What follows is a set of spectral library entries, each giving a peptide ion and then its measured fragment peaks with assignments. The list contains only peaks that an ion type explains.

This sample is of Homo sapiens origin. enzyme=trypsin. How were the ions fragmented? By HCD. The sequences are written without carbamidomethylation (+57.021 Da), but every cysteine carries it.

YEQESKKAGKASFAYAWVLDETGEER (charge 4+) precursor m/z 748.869
pic 120.082 / 8 immonium F
pic 136.077 / 40 immonium Y
pic 159.093 / 72 immonium W
pic 175.120 / 29 y1
pic 201.125 / 6 LD-CO internal
pic 207.114 / 15 SF-CO internal
pic 229.119 / 13 LD internal
pic 235.109 / 10 SF internal
pic 240.100 / 10 EQ-H2O internal
pic 245.079 / 6 DE internal
pic 258.109 / 6 EQ internal
pic 258.127 / 6 AW internal
pic 265.120 / 25 a2
pic 286.157 / 7 y2-H2O
pic 287.136 / 6 y2-NH3
pic 293.115 / 19 b2
pic 304.164 / 60 y2
pic 306.146 / 9 ASF internal
pic 421.176 / 13 b3
pic 433.207 / 9 y3
pic 490.229 / 64 y4
pic 550.219 / 8 b4
pic 591.278 / 68 y5
pic 702.309 / 28 y6-H2O
pic 720.320 / 77 y6
pic 763.392 / 9 b14 2+
pic 817.336 / 12 y7-H2O
pic 818.321 / 7 y7-NH3
pic 835.349 / 94 y7
pic 844.927 / 7 b15 2+
pic 845.428 / 9 b15 2+ M+1
pic 880.444 / 26 b16 2+
pic 930.423 / 14 y8-H2O
pic 948.433 / 100 y8
pic 964.485 / 7 b8
pic 973.483 / 20 b17 2+
pic 973.985 / 28 b17 2+ M+1
pic 1023.021 / 9 b18 2+
pic 1023.520 / 15 b18 2+ M+1
pic 1047.499 / 19 y9
Match confidence: secure

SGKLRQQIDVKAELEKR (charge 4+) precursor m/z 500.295
pic 145.062 / 7 b2
pic 158.094 / 10 y1-NH3
pic 173.093 / 10 AE-CO internal
pic 175.120 / 91 y1
pic 186.126 / 11 GK internal
pic 201.088 / 11 AE internal
pic 228.172 / 11 VK internal
pic 303.216 / 91 y2
pic 314.173 / 11 AEL internal
pic 373.220 / 10 y6 2+
pic 386.241 / 10 b4
pic 414.247 / 7 y3-H2O
pic 432.259 / 27 y3
pic 437.265 / 11 y7 2+
pic 486.799 / 22 y8 2+
pic 513.792 / 31 b9 2+
pic 542.350 / 7 b5
pic 544.317 / 7 y9 2+
pic 545.346 / 58 y4
pic 563.328 / 10 b10 2+
pic 656.380 / 9 y5-H2O
pic 670.398 / 7 b6
pic 674.388 / 41 y5
pic 728.398 / 4 y6-NH3
pic 745.426 / 100 y6
pic 798.468 / 7 b7
pic 873.526 / 5 y7
pic 1026.573 / 15 b9
pic 1125.640 / 7 b10
Match confidence: secure

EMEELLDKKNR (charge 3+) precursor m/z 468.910
pic 175.119 / 14 y1
pic 215.139 / 10 EL-CO internal
pic 231.098 / 7 EE-CO internal
pic 233.095 / 19 a2
pic 241.082 / 19 EE-H2O internal
pic 243.080 / 25 b2-H2O
pic 243.132 / 7 EL internal
pic 244.130 / 5 DK internal
pic 259.092 / 30 EE internal
pic 261.090 / 6 b2
pic 264.666 / 20 y4-NH3 2+
pic 272.134 / 4 y2-NH3
pic 273.179 / 51 y4 2+
pic 289.162 / 18 y2
pic 322.183 / 5 y5-NH3 2+
pic 330.693 / 29 y5 2+
pic 342.202 / 6 LLD internal
pic 354.167 / 12 EEL-H2O internal
pic 372.122 / 11 b3-H2O
pic 372.176 / 9 EEL internal
pic 378.231 / 5 y6-H2O 2+
pic 387.235 / 62 y6 2+
pic 417.257 / 40 y3
pic 434.771 / 4 y7-H2O 2+
pic 443.777 / 81 y7 2+
pic 462.908 / 12 precursor-H2O 3+
pic 499.293 / 50 y8-H2O 2+
pic 501.163 / 8 b4-H2O
pic 508.299 / 55 y8 2+
pic 528.325 / 5 y4-NH3
pic 545.353 / 54 y4
pic 563.815 / 100 y9-H2O 2+
pic 572.820 / 98 y9 2+
pic 638.341 / 12 y10 2+
pic 643.349 / 6 y5-NH3
pic 660.379 / 70 y5
pic 773.462 / 32 y6
pic 886.546 / 11 y7
Match confidence: secure

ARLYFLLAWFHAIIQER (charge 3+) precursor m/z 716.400
pic 120.081 / 87 immonium F
pic 136.075 / 41 immonium Y
pic 157.133 / 7 LA-CO internal
pic 159.091 / 100 immonium W
pic 175.118 / 19 y1
pic 185.128 / 7 LA internal
pic 199.180 / 8 LL-CO internal
pic 209.103 / 9 HA internal
pic 211.118 / 9 b2-NH3
pic 227.174 / 6 LL internal
pic 242.150 / 7 IQ internal
pic 261.159 / 6 FL internal
pic 285.133 / 7 FH internal
pic 322.184 / 5 HAI internal
pic 371.205 / 51 LAW internal
pic 432.219 / 6 y3
pic 433.746 / 40 y7 2+
pic 439.266 / 8 b7 2+
pic 545.304 / 29 y4
pic 658.388 / 40 y5
pic 709.896 / 12 b11 2+
pic 729.424 / 97 y6
pic 764.442 / 28 b6
pic 801.949 / 7 b13 2+
pic 866.482 / 74 y7
pic 877.533 / 11 b7
pic 920.575 / 8 a8
pic 948.561 / 80 b8
pic 1013.550 / 41 y8
pic 1134.648 / 32 b9
pic 1199.628 / 8 y9
pic 1253.713 / 9 a10
pic 1254.719 / 11 a10 M+1
pic 1270.676 / 8 y10
pic 1281.718 / 37 b10
Match confidence: secure

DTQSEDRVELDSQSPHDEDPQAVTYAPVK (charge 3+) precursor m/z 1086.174
pic 129.102 / 7 y1-H2O
pic 130.087 / 7 y1-NH3
pic 136.076 / 9 immonium Y
pic 147.113 / 17 y1
pic 169.134 / 12 PV-CO internal
pic 197.129 / 8 PV internal
pic 235.120 / 10 PH internal
pic 343.235 / 89 y3
pic 396.225 / 7 PQAV internal
pic 414.272 / 29 y4
pic 497.162 / 7 HDED internal
pic 577.337 / 10 y5
pic 594.217 / 22 PHDED internal
pic 678.385 / 30 y6
pic 777.453 / 9 y7
pic 785.381 / 17 y14 2+
pic 833.910 / 54 y15 2+
pic 848.490 / 8 y8
pic 877.423 / 14 y16 2+
pic 912.908 / 15 b16 2+
pic 970.416 / 17 b17 2+
pic 984.971 / 37 y18 2+
pic 1034.947 / 22 b18 2+
pic 1042.486 / 7 y19 2+
pic 1047.830 / 15 y28 3+
pic 1060.457 / 13 b9
pic 1073.603 / 94 y10
pic 1080.167 / 23 precursor-H2O 3+
pic 1080.501 / 52 precursor-NH3 3+
pic 1083.951 / 11 b19-NH3 2+
pic 1092.455 / 100 b19 2+
pic 1173.538 / 12 b10
pic 1188.627 / 14 y11
pic 1205.016 / 15 b21 2+
pic 1288.570 / 48 b11
pic 1290.052 / 13 b23 2+
pic 1317.675 / 13 y12
pic 1413.129 / 7 b25-H2O 2+
pic 1422.130 / 9 b25 2+
pic 1432.698 / 19 y13
pic 1457.645 / 27 b26 2+
pic 1503.657 / 16 b13
pic 1569.763 / 9 y14
pic 1572.693 / 10 b14-H2O
pic 1590.692 / 42 b14
pic 1666.802 / 10 y15
pic 2183.892 / 6 b19
pic 2184.898 / 9 b19 M+1
Match confidence: secure